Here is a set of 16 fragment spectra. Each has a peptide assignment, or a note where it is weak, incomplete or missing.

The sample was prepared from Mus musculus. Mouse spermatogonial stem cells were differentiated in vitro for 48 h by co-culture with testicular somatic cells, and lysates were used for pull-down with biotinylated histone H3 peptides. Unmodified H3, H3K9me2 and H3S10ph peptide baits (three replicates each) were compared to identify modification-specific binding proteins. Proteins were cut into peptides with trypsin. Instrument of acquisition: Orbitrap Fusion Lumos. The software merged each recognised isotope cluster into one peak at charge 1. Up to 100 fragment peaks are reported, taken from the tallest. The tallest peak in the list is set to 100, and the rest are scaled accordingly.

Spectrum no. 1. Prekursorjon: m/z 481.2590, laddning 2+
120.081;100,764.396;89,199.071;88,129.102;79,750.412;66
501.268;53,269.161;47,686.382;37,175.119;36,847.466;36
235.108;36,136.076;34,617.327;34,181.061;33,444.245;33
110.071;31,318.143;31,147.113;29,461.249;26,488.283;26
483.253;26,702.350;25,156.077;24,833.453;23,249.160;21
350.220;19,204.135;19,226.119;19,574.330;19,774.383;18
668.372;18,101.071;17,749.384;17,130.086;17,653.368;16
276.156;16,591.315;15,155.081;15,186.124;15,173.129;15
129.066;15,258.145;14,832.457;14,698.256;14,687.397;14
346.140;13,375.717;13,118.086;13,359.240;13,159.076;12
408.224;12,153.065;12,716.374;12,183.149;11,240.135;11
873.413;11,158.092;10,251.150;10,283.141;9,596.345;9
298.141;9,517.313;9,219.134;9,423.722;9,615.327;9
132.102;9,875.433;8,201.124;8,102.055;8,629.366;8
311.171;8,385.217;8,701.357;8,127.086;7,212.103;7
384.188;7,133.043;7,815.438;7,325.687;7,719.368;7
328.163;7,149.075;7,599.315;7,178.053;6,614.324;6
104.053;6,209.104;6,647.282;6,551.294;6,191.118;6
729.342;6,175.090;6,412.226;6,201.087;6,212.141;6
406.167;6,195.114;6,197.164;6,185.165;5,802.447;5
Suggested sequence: GAFGKPQGTV, very high
Molecular formula: C43H68N12O13
Explained intensity: 23%
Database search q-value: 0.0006
Neutral mass: 960.503 Da
Fragment ions:
imm(F): 120.081
y5+: 501.268
y7+: 686.382
b5+: 461.249
y5-H2O+: 483.253
y8+: 833.453
y7-H2O+: 668.372
a2+: 101.071
y3+: 276.156
b2+: 129.066
y3-H2O+: 258.145
y1+: 118.086
y8-H2O++: 408.224
PQG internal: 283.141
y2+: 219.134
y2-H2O+: 201.124
y6+: 629.366
PQGT internal: 384.188
y8-H2O+: 815.438

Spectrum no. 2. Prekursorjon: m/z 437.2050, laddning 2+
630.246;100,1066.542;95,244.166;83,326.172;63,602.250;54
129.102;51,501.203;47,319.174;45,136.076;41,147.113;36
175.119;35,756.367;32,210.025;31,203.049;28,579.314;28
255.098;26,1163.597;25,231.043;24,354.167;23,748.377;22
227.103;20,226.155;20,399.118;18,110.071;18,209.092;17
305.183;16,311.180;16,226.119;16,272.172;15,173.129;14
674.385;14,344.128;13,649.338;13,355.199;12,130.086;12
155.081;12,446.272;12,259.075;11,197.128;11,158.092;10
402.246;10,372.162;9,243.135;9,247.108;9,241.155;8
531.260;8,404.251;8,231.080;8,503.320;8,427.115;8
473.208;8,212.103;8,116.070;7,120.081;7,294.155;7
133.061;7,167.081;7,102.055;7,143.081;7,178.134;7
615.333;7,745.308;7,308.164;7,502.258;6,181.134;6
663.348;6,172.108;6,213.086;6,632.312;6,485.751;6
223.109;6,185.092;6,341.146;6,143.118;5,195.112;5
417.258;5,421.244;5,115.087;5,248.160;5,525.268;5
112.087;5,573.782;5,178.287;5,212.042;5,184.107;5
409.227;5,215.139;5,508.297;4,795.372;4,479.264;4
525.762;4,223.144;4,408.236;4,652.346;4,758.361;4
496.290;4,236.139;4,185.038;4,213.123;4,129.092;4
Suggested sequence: M(ox)E(-h2o)IEEPK, high
Molecular formula: C37H60N8O14S
Explained intensity: 32%
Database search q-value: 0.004
Neutral mass: 872.395 Da
Fragment ions:
b5+: 630.246
y2+: 244.166
a5+: 602.250
y1-H2O+: 129.102
b4+: 501.203
y1+: 147.113
E(-h2o)IE internal: 354.167
y2-H2O+: 226.155
y3-H2O+: 355.199
y1-NH3+: 130.086
b2+: 259.075
b3+: 372.162
a2+: 231.080
a4+: 473.208
imm(E): 102.055
y5+: 615.333
b3-CH4SO+: 308.164
y4+: 502.258

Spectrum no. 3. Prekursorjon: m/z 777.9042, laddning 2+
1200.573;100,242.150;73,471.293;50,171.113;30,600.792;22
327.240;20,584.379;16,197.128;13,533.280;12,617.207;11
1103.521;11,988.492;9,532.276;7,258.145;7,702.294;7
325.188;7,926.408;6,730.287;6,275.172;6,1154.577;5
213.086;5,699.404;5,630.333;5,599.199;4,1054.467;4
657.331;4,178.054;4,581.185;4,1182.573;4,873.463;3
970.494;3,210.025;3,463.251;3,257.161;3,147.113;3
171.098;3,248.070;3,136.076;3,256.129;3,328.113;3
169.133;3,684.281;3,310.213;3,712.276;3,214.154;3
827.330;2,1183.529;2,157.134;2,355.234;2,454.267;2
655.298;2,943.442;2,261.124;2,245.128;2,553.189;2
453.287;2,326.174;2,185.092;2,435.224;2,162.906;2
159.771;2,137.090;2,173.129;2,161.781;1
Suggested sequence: LGALPDS(fo)SSDLPVQK, moderate; else LGALPDSS(fo)SDLPVQK, very low; else LGALPDSSS(fo)DLPVQK, very low
The doubt is over which residue is modified.
Neutral mass: 1553.794 Da
Fragment ions for the first candidate:
y11+: 1200.573
b3+: 242.150
y4+: 471.293
b2+: 171.113
y11++: 600.792
a4+: 327.240
y5+: 584.379
PV internal: 197.128
PDS(fo)SSD internal: 617.207
y10+: 1103.521
y9+: 988.492
y2-NH3+: 258.145
PVQ internal: 325.188
y2+: 275.172
PD internal: 213.086
y6+: 699.404
y12++: 657.331
y11-H2O+: 1182.573
y8+: 873.463
y2-H2O+: 257.161
y1+: 147.113
PDS(fo) internal: 328.113
PV-CO internal: 169.133
LPV internal: 310.213
a3+: 214.154
b4+: 355.234
y4-NH3+: 454.267
PD-CO internal: 185.092

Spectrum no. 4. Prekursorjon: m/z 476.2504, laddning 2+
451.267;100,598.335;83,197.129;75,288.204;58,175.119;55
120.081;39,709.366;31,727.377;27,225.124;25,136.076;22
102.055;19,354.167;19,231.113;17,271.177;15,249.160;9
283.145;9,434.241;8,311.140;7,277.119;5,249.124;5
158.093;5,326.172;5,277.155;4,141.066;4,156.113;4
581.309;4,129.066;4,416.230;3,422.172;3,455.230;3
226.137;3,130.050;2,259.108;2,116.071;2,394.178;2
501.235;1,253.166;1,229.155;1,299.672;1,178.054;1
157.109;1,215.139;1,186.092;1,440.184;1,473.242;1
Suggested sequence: E(-h2o)LEFYLR, moderate; else ELE(-h2o)FYLR, very low
The doubt is over which residue is modified.
Neutral mass: 950.486 Da
Fragment ions for the first candidate:
y3+: 451.267
y4+: 598.335
a2+: 197.129
y2+: 288.204
y1+: 175.119
imm(F): 120.081
y5-H2O+: 709.366
y5+: 727.377
b2+: 225.124
imm(Y): 136.076
imm(E): 102.055
b3+: 354.167
y2-NH3+: 271.177
YL-CO internal: 249.160
FY-CO internal: 283.145
y3-NH3+: 434.241
FY internal: 311.140
EF internal: 277.119
EF-CO internal: 249.124
y1-NH3+: 158.093
a3+: 326.172
YL internal: 277.155
y4-NH3+: 581.309
EFY-H2O internal: 422.172
EF-H2O internal: 259.108
b4+: 501.235
y4++: 299.672
y1-H2O+: 157.109
EFY internal: 440.184
a4+: 473.242

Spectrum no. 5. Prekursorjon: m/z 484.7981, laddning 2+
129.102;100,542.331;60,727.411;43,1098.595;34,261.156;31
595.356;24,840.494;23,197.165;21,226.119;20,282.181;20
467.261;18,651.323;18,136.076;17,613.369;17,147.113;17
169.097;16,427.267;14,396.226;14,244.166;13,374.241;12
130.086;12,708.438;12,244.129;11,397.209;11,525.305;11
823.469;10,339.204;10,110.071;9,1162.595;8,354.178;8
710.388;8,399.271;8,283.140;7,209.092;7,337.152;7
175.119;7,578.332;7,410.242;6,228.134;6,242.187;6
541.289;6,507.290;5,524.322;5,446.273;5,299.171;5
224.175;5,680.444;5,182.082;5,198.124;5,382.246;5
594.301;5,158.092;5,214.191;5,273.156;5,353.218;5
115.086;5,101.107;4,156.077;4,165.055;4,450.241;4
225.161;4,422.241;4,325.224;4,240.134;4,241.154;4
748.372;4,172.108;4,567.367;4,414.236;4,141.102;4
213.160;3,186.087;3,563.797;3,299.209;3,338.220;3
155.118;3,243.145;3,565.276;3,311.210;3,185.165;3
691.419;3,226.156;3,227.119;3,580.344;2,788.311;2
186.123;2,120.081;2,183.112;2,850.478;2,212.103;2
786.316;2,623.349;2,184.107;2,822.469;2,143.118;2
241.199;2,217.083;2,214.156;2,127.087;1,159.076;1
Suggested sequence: KS(-h2o)INGLINK, low
Neutral mass: 967.582 Da
Fragment ions:
y1-H2O+: 129.102
y2+: 261.156
b6+: 595.356
y8+: 840.494
y1+: 147.113
y4++: 244.166
y3+: 374.241
y1-NH3+: 130.086
b7+: 708.438
y2-NH3+: 244.129
y8-NH3+: 823.469
S(-h2o)ING internal: 354.178
b6-NH3+: 578.332
a7+: 680.444
b2+: 198.124
a1+: 101.107
y2-H2O+: 243.145
b3+: 311.210
b7-NH3+: 691.419

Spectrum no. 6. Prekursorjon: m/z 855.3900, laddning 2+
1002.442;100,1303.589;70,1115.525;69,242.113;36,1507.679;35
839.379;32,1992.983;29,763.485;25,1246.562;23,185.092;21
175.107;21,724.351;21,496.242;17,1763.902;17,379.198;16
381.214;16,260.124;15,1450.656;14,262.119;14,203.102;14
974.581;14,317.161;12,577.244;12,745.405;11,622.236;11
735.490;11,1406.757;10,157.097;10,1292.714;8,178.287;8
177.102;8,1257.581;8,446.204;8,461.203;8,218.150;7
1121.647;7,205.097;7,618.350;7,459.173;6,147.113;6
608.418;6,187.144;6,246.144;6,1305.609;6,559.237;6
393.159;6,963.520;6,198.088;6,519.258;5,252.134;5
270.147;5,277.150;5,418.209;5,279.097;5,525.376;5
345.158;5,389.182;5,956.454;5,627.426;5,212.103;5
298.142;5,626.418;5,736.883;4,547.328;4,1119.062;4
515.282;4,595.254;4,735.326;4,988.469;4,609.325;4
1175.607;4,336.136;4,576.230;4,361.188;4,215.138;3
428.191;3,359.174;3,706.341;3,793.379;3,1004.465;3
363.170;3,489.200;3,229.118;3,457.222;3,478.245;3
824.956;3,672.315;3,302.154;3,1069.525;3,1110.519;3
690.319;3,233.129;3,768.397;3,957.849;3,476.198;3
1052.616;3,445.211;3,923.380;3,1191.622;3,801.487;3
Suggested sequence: TTGFGMIYDS(fo)LDYAK, high
Molecular formula: C77H112N16O26S
Explained intensity: 59%
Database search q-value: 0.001
Neutral mass: 1708.765 Da
Fragment ions:
y8+: 1002.442
y11+: 1303.589
y9+: 1115.525
b3-H2O+: 242.113
y13+: 1507.679
y7+: 839.379
y10+: 1246.562
b2-H2O+: 185.092
a2+: 175.107
y6+: 724.351
y4+: 496.242
y3+: 381.214
b3+: 260.124
y12+: 1450.656
GFG internal: 262.119
b2+: 203.102
b6-H2O+: 577.244
GF-CO internal: 177.102
b5-H2O+: 446.204
y2+: 218.150
GF internal: 205.097
DS(fo)LD internal: 459.173
y1+: 147.113
GFGM internal: 393.159
YD internal: 279.097
b4-H2O+: 389.182
b6+: 595.254
y5+: 609.325
FGM internal: 336.136
y6-H2O+: 706.341
S(fo)L internal: 229.118
GMI internal: 302.154

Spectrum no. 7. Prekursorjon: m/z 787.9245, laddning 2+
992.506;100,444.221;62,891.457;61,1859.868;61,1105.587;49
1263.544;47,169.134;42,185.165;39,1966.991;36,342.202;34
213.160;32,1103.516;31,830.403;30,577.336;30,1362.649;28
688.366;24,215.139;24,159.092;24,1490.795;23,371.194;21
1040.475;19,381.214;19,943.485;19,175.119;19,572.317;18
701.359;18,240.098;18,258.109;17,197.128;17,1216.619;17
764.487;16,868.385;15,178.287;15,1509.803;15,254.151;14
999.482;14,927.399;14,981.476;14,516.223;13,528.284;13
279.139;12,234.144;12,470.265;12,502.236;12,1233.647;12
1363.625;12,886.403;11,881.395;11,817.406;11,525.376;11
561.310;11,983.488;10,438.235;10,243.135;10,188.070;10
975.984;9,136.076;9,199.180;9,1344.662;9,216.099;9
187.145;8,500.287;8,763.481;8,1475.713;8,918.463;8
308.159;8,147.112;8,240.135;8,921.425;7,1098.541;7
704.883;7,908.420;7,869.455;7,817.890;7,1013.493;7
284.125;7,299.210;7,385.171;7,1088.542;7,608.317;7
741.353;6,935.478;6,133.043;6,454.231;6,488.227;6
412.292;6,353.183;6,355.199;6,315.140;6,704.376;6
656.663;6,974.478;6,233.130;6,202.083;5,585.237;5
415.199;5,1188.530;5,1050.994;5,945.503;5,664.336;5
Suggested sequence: VLEQLTGQT(fo)PVFSK, high
Molecular formula: C71H115N17O23
Explained intensity: 31%
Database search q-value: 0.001
Neutral mass: 1573.834 Da
Fragment ions:
y9+: 992.506
y8+: 891.457
y10+: 1105.587
a2+: 185.165
b3+: 342.202
b2+: 213.160
y5+: 577.336
y6-H2O+: 688.366
LEQ internal: 371.194
y3+: 381.214
y11-NH3+: 1216.619
y2+: 234.144
b4+: 470.265
y11+: 1233.647
y7-NH3+: 817.406
y1+: 147.112
y11-H2O++: 608.317
QT(fo)PV internal: 454.231
LEQ-H2O internal: 353.183

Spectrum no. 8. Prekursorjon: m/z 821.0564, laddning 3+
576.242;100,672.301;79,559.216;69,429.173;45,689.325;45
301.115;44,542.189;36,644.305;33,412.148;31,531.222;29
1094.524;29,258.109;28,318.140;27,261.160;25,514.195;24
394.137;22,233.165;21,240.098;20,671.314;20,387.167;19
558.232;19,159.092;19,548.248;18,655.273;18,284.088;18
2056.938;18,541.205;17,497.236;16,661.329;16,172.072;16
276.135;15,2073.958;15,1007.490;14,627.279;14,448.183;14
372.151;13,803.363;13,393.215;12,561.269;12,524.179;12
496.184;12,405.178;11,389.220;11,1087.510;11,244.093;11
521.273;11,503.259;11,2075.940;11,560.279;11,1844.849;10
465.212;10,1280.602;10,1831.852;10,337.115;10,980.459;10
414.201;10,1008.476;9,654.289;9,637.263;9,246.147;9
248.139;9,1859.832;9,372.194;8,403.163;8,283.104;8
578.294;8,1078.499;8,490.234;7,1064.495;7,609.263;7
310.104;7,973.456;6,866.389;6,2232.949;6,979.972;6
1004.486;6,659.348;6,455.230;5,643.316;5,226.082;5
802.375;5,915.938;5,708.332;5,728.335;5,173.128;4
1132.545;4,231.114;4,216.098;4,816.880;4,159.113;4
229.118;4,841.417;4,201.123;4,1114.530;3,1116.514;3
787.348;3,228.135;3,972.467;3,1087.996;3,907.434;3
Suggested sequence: LSSVNEDLDN(deam)QLQYLHTPDMK, low; else LSSVN(deam)EDLDNQLQYLHTPDMK, very low; else LSSVNEDLDNQ(deam)LQYLHTPDMK, very low
The doubt is over which residue is modified.
Neutral mass: 2460.147 Da
Fragment ions for the first candidate:
y17-H2O+: 2056.938
y18++: 1087.510
y15+: 1831.852
y18-H2O++: 1078.499
y4+: 490.234
b9+: 973.456
y8+: 1004.486
y13++: 802.375
y6+: 728.335
a2+: 173.128
y9+: 1132.545
y7+: 841.417
b2+: 201.123
y9-H2O+: 1114.530
y15-H2O++: 907.434

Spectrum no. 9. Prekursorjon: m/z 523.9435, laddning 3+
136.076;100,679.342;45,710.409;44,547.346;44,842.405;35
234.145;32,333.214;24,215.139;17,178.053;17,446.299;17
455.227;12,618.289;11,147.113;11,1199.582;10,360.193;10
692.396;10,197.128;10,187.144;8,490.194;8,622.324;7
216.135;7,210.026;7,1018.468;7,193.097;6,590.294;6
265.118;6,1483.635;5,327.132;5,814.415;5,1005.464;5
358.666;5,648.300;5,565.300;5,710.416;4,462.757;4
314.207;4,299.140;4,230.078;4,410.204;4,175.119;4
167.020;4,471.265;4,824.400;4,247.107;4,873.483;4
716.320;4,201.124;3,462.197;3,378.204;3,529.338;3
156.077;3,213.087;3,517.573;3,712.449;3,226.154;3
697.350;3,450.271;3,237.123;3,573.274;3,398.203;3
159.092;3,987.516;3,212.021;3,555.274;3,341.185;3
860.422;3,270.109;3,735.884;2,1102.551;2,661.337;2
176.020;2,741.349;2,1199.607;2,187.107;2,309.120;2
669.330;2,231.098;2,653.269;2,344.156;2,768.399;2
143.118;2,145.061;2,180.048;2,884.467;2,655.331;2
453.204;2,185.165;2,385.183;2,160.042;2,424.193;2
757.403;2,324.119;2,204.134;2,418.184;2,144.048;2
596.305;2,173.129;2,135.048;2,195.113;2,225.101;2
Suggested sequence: EIKPN(deam)GGYYTLVSK, very high
Molecular formula: C72H112N16O23
Explained intensity: 68%
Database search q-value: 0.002
Neutral mass: 1568.809 Da
Fragment ions:
imm(Y): 136.076
b7-H2O+: 679.342
y6+: 710.409
y5+: 547.346
b8-H2O+: 842.405
y2+: 234.145
y3+: 333.214
a2+: 215.139
y4+: 446.299
y1+: 147.113
YTL-H2O internal: 360.193
y6-H2O+: 692.396
PN(deam)GGY internal: 490.194
b6-H2O+: 622.324
y2-H2O+: 216.135
YT internal: 265.118
YY internal: 327.132
b9-H2O+: 1005.464
b5-H2O+: 565.300
TLV internal: 314.207
YY-CO internal: 299.140
N(deam)GG internal: 230.078
YT-H2O internal: 247.107
y7+: 873.483
YTL internal: 378.204
y5-H2O+: 529.338
PN(deam) internal: 213.087
KP internal: 226.154
b7+: 697.350
b4-H2O+: 450.271
YT-CO internal: 237.123
KPN(deam)G internal: 398.203
y9+: 987.516
KPN(deam) internal: 341.185
b8+: 860.422
PN(deam)G internal: 270.109
y10+: 1102.551
VS internal: 187.107

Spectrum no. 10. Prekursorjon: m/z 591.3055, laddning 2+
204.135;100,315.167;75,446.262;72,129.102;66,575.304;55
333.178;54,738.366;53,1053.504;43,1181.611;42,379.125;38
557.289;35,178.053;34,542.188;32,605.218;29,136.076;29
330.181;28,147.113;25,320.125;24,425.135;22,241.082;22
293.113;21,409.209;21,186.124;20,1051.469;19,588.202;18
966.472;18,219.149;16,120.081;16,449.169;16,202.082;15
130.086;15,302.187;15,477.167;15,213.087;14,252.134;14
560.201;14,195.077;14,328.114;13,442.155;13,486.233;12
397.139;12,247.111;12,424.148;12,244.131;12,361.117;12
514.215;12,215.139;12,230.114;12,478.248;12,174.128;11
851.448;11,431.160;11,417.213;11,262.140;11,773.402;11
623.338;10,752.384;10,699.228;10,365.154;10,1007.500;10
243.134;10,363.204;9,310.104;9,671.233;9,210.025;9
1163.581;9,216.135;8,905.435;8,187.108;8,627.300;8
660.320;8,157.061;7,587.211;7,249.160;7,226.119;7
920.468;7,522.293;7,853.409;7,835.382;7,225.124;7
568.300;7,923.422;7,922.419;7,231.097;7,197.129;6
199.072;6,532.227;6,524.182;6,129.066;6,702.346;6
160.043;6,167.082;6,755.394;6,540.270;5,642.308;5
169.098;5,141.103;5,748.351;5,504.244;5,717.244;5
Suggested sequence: KSDVETIFS(fo)K, low
Neutral mass: 1180.596 Da
Fragment ions:
y1-H2O+: 129.102
y9+: 1053.504
precursor+: 1181.611
y1+: 147.113
y3+: 409.209
y8+: 966.472
imm(F): 120.081
y1-NH3+: 130.086
y2-H2O+: 244.131
y7+: 851.448
y2+: 262.140
b7+: 773.402
y5+: 623.338
y6+: 752.384
b2+: 216.135
b6+: 660.320
b8+: 920.468
y4+: 522.293
b7-H2O+: 755.394
b6-H2O+: 642.308

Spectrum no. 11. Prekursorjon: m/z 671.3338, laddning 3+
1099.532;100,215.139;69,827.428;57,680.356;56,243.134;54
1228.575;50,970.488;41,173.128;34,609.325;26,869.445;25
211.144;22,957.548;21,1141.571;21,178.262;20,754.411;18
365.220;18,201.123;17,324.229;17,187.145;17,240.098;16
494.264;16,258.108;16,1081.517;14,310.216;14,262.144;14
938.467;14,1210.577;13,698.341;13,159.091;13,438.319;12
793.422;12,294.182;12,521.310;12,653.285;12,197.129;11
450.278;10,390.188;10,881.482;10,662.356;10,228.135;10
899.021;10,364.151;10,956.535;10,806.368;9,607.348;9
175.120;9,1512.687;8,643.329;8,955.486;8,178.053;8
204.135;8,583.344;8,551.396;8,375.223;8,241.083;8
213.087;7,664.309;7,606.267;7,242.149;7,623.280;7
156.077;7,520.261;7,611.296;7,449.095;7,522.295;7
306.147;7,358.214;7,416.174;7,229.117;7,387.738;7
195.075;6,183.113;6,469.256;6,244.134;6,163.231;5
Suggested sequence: NQDSPKIEETDFLEAFK selected as M+1, high
Molecular formula: C89H135N21O32
Explained intensity: 33%
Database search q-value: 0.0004
Neutral mass: 2010.980 Da (M+1 peak)
Fragment ions:
y9+: 1099.532
y14++: 827.428
y10+: 1228.575
y8+: 970.488
y7+: 869.445
y6+: 754.411
y3+: 365.220
y4+: 494.264
y9-H2O+: 1081.517
y10-H2O+: 1210.577
y2+: 294.182
b6-NH3+: 653.285
TDF internal: 364.151
y5+: 607.348
y3++: 183.113

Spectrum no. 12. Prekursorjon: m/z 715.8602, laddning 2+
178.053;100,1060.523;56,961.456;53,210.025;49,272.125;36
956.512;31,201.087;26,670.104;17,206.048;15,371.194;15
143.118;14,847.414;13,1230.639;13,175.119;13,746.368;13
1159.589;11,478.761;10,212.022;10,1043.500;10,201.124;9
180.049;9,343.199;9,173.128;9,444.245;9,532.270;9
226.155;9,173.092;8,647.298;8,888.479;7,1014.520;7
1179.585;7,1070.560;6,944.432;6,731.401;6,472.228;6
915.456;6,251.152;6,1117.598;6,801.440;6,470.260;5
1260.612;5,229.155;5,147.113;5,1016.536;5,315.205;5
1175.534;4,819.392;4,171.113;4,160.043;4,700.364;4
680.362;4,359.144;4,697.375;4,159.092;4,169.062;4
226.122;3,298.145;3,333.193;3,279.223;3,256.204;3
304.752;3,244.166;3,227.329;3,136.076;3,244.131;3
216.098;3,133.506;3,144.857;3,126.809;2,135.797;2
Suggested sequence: AEAVVNTVDIS(fo)ER, high
Molecular formula: C59H99N17O24
Explained intensity: 41%
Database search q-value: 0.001
Neutral mass: 1429.706 Da
Fragment ions:
y9+: 1060.523
y8+: 961.456
b3+: 272.125
b2+: 201.087
b4+: 371.194
y7+: 847.414
y11+: 1230.639
y1+: 175.119
y6+: 746.368
y10+: 1159.589
y9-NH3+: 1043.500
a4+: 343.199
y4+: 532.270
a2+: 173.092
y5+: 647.298
y8-NH3+: 944.432
y8-H2O++: 472.228
b5+: 470.260
a3+: 244.131

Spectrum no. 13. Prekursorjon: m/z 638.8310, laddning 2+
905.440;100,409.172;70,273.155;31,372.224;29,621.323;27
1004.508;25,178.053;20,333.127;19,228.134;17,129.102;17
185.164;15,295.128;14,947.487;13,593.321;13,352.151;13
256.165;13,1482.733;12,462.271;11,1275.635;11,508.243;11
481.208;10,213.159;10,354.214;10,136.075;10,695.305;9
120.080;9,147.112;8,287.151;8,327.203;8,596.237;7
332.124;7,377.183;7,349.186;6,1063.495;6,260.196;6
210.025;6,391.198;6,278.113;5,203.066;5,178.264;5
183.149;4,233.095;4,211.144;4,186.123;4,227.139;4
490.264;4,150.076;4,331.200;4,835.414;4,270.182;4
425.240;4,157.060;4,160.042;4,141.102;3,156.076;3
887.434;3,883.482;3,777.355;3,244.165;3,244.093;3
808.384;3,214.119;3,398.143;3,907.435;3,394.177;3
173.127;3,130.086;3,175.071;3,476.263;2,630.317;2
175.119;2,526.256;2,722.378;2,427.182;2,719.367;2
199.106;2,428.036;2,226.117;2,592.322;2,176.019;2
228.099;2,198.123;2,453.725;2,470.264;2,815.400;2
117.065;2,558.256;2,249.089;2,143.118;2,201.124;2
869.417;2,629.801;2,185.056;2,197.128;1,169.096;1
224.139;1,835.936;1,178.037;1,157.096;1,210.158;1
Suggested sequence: (cam)-SKVPLVDSSC(cam)K, moderate
Neutral mass: 1275.647 Da
Fragment ions:
y8+: 905.440
b2+: 273.155
b3+: 372.224
y9+: 1004.508
y1-H2O+: 129.102
y4+: 481.208
b3-H2O+: 354.214
y6+: 695.305
y1+: 147.112
y5+: 596.237
PLVD internal: 425.240
y8-H2O+: 887.434
b8+: 883.482
y7+: 808.384
y3+: 394.177
y1-NH3+: 130.086
precursor-NH3++: 630.317
a1+: 117.065

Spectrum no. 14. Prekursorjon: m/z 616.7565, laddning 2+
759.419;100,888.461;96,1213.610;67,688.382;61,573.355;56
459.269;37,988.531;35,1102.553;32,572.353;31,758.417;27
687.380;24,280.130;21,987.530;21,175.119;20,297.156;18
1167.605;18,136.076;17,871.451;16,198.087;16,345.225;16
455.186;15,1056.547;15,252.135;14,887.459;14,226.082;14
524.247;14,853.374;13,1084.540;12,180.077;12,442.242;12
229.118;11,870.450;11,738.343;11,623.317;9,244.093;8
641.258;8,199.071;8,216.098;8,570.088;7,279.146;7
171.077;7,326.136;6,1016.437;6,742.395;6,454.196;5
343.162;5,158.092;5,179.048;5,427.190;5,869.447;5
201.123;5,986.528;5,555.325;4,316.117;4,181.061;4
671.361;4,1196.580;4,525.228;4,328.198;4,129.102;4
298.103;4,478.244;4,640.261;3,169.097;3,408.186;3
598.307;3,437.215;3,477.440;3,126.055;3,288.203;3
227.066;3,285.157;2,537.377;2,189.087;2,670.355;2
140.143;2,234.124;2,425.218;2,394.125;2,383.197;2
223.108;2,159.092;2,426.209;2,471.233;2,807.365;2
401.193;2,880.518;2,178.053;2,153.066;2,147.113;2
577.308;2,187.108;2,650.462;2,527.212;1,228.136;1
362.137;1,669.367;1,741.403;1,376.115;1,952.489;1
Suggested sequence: ESYDDVSS(fo)FR, very low
Neutral mass: 1231.498 Da
Fragment ions:
y1+: 175.119
imm(Y): 136.076
y4+: 524.247
y7+: 853.374
y6+: 738.343
y5+: 623.317
b2-H2O+: 199.071
y8+: 1016.437
y1-NH3+: 158.092
y7++: 427.190
y3+: 437.215
a2+: 189.087
b3-H2O+: 362.137

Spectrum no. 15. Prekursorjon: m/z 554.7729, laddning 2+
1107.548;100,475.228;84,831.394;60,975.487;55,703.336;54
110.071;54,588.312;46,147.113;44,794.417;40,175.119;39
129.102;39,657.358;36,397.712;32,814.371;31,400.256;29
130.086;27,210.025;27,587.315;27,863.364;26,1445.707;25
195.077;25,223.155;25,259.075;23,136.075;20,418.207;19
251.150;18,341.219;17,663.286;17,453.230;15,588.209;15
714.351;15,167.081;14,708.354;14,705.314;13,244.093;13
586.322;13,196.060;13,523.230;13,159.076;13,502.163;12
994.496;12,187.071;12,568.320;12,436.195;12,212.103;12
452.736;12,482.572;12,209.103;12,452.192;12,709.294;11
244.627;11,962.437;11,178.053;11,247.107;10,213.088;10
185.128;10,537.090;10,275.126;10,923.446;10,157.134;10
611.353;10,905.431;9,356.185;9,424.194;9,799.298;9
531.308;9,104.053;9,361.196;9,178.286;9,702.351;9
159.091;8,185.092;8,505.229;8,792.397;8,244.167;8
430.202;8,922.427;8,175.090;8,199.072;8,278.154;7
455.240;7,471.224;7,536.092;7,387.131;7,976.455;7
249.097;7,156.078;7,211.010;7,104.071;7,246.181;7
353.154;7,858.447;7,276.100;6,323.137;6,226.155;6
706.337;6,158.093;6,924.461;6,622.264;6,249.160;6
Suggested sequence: DAQHAS(fo)APGVK, high
Molecular formula: C46H73N15O17
Explained intensity: 26%
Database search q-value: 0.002
Neutral mass: 1107.531 Da
Fragment ions:
imm(H): 110.071
y1+: 147.113
y8+: 794.417
y1-H2O+: 129.102
y7+: 657.358
y8++: 397.712
y4+: 400.256
y1-NH3+: 130.086
b9+: 863.364
y9-NH3++: 453.230
y6+: 586.322
b5+: 523.230
a2+: 159.076
b2+: 187.071
y9-H2O++: 452.736
b4+: 452.192
b7+: 709.294
b10+: 962.437
a4+: 424.194
y2+: 246.181

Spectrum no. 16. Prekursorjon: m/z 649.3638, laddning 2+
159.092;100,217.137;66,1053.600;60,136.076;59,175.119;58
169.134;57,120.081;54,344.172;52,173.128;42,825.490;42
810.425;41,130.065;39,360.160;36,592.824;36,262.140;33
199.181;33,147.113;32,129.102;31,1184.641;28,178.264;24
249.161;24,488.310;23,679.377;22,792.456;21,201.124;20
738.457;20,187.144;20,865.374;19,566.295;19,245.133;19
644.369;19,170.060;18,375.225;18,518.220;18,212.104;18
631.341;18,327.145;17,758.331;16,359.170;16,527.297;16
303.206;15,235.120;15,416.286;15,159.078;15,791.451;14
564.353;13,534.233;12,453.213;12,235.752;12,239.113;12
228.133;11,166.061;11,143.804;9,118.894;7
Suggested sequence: LMDLSHLILDK, very high
Molecular formula: C58H100N14O17S
Explained intensity: 35%
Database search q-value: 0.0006
Neutral mass: 1296.713 Da
Fragment ions:
a2+: 217.137
y9+: 1053.600
y7+: 825.490
b7+: 810.425
b3+: 360.160
y10++: 592.824
y2+: 262.140
y1+: 147.113
y1-H2O+: 129.102
y10+: 1184.641
y4+: 488.310
y6+: 738.457
b2+: 245.133
y3+: 375.225
y9++: 527.297
DLSH internal: 453.213